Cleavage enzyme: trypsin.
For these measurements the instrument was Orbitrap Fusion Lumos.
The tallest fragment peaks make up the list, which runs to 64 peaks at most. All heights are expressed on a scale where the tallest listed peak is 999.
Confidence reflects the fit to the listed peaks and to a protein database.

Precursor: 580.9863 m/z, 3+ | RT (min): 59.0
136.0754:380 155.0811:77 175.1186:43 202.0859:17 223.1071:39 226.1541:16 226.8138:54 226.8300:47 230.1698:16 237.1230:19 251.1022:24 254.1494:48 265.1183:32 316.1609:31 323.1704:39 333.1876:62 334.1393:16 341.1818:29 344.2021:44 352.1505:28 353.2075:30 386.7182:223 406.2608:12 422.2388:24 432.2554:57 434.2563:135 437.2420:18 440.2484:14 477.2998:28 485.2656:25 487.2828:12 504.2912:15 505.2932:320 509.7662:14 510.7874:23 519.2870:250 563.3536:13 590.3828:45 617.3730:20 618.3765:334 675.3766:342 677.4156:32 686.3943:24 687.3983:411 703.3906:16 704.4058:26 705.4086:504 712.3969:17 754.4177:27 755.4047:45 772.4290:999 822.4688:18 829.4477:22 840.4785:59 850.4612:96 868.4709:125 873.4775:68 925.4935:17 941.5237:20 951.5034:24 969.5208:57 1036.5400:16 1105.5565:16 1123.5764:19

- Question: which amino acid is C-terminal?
  R, that is, arginine.

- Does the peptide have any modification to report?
  Yes, a TMTpro tag on the N-terminus.

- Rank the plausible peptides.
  {"(tmtpro)-EALSYTPGVSVGTR": "very high"}

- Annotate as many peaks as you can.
  136.08 → Y immonium
155.08 → internal-PG
175.12 → y1
223.11 → internal-SY-CO
237.12 → internal-YT-CO
251.10 → internal-SY
254.15 → internal-PGV
265.12 → internal-YT
316.16 → y3-NH3
333.19 → y3
334.14 → internal-SYT-H2O
341.18 → internal-PGVS
352.15 → internal-SYT
386.72 → y8 2+
406.26 → a1
432.26 → y4
434.26 → b1
437.24 → y9 2+
440.25 → internal-PGVSV
477.30 → a2
487.28 → b2-H2O
505.29 → b2
509.77 → y10-H2O 2+
519.29 → y5
590.38 → a3
618.38 → b3
675.38 → y7
677.42 → a4
687.40 → b4-H2O
705.41 → b4
754.42 → y8-H2O
755.40 → y8-NH3
772.43 → y8
840.48 → a5
850.46 → b5-H2O
868.47 → b5
873.48 → y9
941.52 → a6
951.50 → b6-H2O
969.52 → b6
1036.54 → y10
1105.56 → y11-H2O

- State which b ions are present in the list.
  b1, b2, b3, b4, b5 and b6.

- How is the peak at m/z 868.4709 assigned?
  At m/z 868.4709: b5, corresponding to the first 5 residues (EALSY), charge 1+.